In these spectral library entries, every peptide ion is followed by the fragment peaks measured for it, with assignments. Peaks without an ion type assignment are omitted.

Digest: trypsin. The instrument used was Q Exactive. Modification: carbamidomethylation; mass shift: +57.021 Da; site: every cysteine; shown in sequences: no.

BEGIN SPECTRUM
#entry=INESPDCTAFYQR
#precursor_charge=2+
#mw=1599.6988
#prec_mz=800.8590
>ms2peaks
    102.056   37 "immonium E"
    112.087   16 "immonium R-NH3"
    120.081   19 "immonium F"
    133.043   27 "immonium C(cam)"
    136.076   80 "immonium Y"
    175.119   143 "y1"
    185.092   48 "SP internal"
    199.072   51 "ES-H2O internal"
    200.140   52 "a2"
    211.108   137 "b2-NH3"
    213.087   99 "PD internal"
    216.098   39 "NE-CO internal"
    217.082   14 "ES internal"
    226.082   60 "NE-H2O internal"
    228.135   313 "b2"
    244.093   147 "NE internal"
    282.108   18 "SPD-H2O internal"
    286.152   42 "y2-NH3"
    300.120   13 "SPD internal"
    303.178   51 "y2"
    313.115   90 "NES-H2O internal"
    331.126   68 "NES internal"
    333.122   29 "CTA internal"
    340.151   62 "b3-NH3"
    357.178   80 "b3"
    373.119   72 "PDC internal"
    427.183   18 "b4-NH3"
    466.242   133 "y3"
    474.165   13 "PDCT internal"
    545.203   25 "PDCTA internal"
    596.284   13 "y4-NH3"
    613.310   117 "y4"
    684.348   180 "y5"
    785.392   135 "y6"
    945.427   410 "y7"
    1060.453   189 "y8"
    1140.477   15 "y9-NH3"
    1157.503   999 "y9"
    1244.540   283 "y10"
    1373.586   85 "y11"
END SPECTRUM
Confidence in the match: 99%

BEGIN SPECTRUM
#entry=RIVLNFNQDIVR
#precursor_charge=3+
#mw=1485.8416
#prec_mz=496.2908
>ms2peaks
    112.088   36 "immonium R-NH3"
    120.081   999 "immonium F"
    157.109   45 "y1-H2O"
    158.093   46 "y1-NH3"
    175.119   335 "y1"
    185.166   54 "IV-CO internal"
    213.160   28 "IV internal"
    228.134   41 "LN internal"
    233.165   115 "b4-NH3^2"
    242.197   25 "a2"
    253.165   37 "b2-NH3"
    257.161   37 "y2-NH3"
    262.119   73 "NF internal"
    270.193   68 "b2"
    274.188   113 "y2"
    341.268   114 "a3"
    369.261   248 "b3"
    387.272   180 "y3"
    454.352   122 "a4"
    482.346   192 "b4"
    502.300   150 "y4"
    568.395   98 "a5"
    579.362   47 "b5-NH3"
    596.390   422 "b5"
    613.331   60 "y5-NH3"
    630.357   120 "y5"
    715.459   132 "a6"
    727.369   29 "y6-NH3"
    743.454   26 "b6"
    744.408   73 "y6"
END SPECTRUM
Confidence in the match: 99%

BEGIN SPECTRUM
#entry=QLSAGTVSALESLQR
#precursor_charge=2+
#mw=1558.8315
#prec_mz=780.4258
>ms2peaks
    101.071   96 "a1"
    129.066   95 "AG internal"
    141.066   87 "SA-H2O internal"
    157.134   31 "AL-CO internal"
    159.077   81 "SA internal"
    173.129   314 "LS-CO internal"
    175.119   152 "y1"
    185.129   34 "AL internal"
    201.124   240 "LS internal"
    214.155   465 "a2"
    216.098   28 "SAG internal"
    224.139   123 "b2-H2O"
    225.123   111 "b2-NH3"
    242.150   180 "b2"
    286.151   46 "y2-NH3"
    303.178   35 "y2"
    311.171   115 "b3-H2O"
    312.155   140 "b3-NH3"
    329.182   93 "b3"
    382.211   74 "b4-H2O"
    383.192   64 "b4-NH3"
    440.214   43 "b5-NH3"
    503.293   233 "y4"
    541.261   35 "b6-NH3"
    632.336   158 "y5"
    745.419   167 "y6"
    816.458   205 "y7"
    903.490   732 "y8"
    1002.559   352 "y9"
    1103.603   191 "y10"
    1160.629   515 "y11"
    1231.657   231 "y12"
    1318.695   999 "y13"
END SPECTRUM
Confidence in the match: 99%

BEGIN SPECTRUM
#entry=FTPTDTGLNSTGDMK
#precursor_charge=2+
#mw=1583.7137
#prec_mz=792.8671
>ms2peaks
    120.081   998 "immonium F"
    129.102   885 "y1-H2O"
    130.087   485 "y1-NH3"
    147.113   999 "y1"
    221.129   885 "a2"
    249.124   241 "b2"
    274.103   190 "DTG internal"
    278.154   920 "y2"
    450.203   355 "y4"
    551.249   362 "y5"
    638.281   575 "y6"
    752.324   679 "y7"
    922.435   656 "y9"
    1023.476   619 "y10"
    1138.509   469 "y11"
    1239.555   634 "y12"
    1336.593   307 "y13"
END SPECTRUM
Confidence in the match: 99%